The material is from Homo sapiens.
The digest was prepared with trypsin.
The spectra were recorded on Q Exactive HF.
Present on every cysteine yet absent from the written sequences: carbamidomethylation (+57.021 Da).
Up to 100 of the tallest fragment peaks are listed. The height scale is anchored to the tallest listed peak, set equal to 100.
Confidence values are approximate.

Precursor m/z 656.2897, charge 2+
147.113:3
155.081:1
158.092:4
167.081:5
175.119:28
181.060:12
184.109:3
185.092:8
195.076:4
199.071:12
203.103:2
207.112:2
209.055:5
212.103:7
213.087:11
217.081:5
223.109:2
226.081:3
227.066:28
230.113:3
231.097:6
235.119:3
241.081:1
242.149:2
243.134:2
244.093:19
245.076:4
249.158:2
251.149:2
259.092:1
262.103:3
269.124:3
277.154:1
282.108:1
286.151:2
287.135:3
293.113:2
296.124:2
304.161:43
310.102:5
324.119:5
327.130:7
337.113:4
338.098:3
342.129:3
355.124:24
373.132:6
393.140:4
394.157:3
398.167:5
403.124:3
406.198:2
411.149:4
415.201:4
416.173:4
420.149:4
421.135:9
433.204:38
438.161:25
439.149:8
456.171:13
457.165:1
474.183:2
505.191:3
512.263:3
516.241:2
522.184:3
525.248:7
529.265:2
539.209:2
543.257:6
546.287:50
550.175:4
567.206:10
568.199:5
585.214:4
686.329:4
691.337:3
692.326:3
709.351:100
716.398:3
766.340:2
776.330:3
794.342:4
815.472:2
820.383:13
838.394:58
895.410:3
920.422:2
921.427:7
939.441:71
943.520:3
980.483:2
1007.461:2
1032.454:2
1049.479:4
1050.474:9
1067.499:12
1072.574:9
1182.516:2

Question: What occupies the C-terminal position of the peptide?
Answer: Arginine, R.

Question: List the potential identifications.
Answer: EDQTEYLEER (very high)

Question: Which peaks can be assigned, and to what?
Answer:
- y1-NH3, 158.092
- y1, 175.119
- int TE-CO, 203.103
- int QT-H2O, 212.103
- int TE-H2O, 213.087
- a2, 217.081
- b2-H2O, 227.066
- int QT, 230.113
- int TE, 231.097
- int EE-H2O, 241.081
- int LE, 243.134
- int DQ, 244.093
- b2, 245.076
- int YL-CO, 249.158
- int EE, 259.092
- int YL, 277.154
- y2-H2O, 286.151
- y2-NH3, 287.135
- int EY, 293.113
- y2, 304.161
- b3-H2O, 355.124
- b3, 373.132
- int TEY, 394.157
- int EYL, 406.198
- y3-NH3, 416.173
- y3, 433.204
- b4-H2O, 456.171
- b4, 474.183
- y8-H2O(2+), 525.248
- y4-NH3, 529.265
- y4, 546.287
- b5-H2O, 585.214
- y5-H2O, 691.337
- y5-NH3, 692.326
- y5, 709.351
- y6-H2O, 820.383
- y6, 838.394
- y7-H2O, 921.427
- y7, 939.441
- y8-H2O, 1049.479
- y8-NH3, 1050.474
- y8, 1067.499
- y9, 1182.516